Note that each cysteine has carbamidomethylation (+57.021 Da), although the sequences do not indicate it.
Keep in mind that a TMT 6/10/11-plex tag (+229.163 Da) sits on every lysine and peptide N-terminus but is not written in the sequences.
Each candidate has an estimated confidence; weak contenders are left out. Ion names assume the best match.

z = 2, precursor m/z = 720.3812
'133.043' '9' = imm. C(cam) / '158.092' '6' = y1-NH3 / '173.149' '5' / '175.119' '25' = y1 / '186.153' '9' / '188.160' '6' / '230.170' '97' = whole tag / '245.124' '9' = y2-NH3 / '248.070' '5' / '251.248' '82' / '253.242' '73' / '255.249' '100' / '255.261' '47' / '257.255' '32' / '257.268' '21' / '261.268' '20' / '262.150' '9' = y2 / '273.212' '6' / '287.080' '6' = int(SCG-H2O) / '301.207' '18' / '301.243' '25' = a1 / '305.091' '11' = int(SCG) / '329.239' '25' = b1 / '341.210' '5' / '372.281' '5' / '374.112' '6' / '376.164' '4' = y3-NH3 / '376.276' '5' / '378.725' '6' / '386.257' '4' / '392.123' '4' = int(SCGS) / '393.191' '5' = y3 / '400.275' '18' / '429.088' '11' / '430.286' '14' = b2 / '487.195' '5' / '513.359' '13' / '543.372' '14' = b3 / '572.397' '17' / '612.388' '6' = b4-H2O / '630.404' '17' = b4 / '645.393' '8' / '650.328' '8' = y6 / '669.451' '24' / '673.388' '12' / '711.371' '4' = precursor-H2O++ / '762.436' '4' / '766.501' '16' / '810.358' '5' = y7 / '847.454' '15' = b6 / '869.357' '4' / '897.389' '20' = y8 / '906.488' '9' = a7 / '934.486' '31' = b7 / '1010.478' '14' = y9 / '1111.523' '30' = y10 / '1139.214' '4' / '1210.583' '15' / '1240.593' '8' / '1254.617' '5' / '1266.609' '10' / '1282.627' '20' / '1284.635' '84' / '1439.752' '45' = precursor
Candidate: VTLSCGSIMSR - 99%
Modified residues: only the fixed ones
Molecular formula: C56[13C]4H107N16[15N]O19S2
Monoisotopic mass: 1438.7475 Da
Precursor error: +0.2 ppm
Bond coverage: 10 of 10
Protein match: Anaphylatoxin-like domain-containing protein (A0A3Q2DTA9)
Location: 240-250
Organism: Cyprinodon variegatus
Further peaks fit a co-eluting peptide: AVLCPPPVK, charge 2, m/z 719.95; its peaks: 376.276 (y1), 400.275 (b2), 513.359 (b3), 572.397 (y3), 669.451 (y4), 673.388 (b4), 766.501 (y5)

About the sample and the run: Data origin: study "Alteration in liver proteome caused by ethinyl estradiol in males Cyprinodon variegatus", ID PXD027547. Sample species: Cyprinodon variegatus. Sample conditions: run type: fraction series; material: liver; sex: male; TMT mix: 5 ethinyl estradiol 100 ng/L pools and 5 solvent control (DMSO) pools; time: 7 days exposure. Proteolysis: trypsin. Mass spectrometer used: LTQ Orbitrap Elite.